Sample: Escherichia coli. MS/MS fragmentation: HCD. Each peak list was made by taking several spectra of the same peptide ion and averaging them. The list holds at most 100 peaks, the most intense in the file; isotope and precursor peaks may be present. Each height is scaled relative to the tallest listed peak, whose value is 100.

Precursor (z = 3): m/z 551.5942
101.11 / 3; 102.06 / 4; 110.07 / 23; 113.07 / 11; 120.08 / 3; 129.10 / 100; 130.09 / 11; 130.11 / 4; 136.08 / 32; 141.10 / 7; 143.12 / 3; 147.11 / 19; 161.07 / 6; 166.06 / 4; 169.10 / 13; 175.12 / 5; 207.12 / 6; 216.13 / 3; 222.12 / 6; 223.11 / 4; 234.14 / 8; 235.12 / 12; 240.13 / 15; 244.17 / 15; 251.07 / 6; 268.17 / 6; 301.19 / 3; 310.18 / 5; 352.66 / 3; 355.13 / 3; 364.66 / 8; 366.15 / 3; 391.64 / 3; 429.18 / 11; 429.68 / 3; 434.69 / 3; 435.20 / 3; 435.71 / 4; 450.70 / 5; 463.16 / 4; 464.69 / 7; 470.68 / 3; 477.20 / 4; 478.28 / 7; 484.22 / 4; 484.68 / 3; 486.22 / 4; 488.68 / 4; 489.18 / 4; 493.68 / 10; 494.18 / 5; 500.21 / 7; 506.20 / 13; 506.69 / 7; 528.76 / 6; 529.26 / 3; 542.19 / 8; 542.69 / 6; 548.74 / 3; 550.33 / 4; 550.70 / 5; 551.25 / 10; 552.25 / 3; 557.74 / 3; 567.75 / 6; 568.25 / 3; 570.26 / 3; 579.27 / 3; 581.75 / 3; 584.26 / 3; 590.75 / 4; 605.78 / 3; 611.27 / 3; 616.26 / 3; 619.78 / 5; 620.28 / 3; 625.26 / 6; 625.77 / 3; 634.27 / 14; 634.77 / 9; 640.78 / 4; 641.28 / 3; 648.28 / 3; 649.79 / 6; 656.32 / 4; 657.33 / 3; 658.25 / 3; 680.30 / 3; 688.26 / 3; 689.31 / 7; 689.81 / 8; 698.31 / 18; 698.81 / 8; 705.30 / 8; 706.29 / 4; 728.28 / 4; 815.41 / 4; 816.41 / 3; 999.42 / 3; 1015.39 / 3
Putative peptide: EKPAVLGHDEAAYSK with a potassium ion in place of a proton (+37.956 Da); the site is not settled
Probability: 0.99
Alternatives: none found
Labelled peaks:
101.11,immonium K
102.06,a1
110.07,immonium H
129.10,y1-H2O
130.09,y1-NH3
130.11,y1-H2O iso1
136.08,immonium Y
147.11,y1
169.10,b3-H2O++
216.13,y2-H2O
234.14,y2
240.13,b2-H2O
268.17,internal-PAV
470.68,y8-H2O++
548.74,b10-H2O++
557.74,b10++
584.26,b11-H2O++
619.78,b12-H2O++
620.28,b12-H2O++ iso1
640.78,y12-H2O++
641.28,y12-H2O++ iso1
649.79,y12++
688.26,y6-H2O
689.31,y13-H2O++
689.81,y13-NH3++
698.31,y13++
698.81,y13++ iso1
706.29,y6
1015.39,y9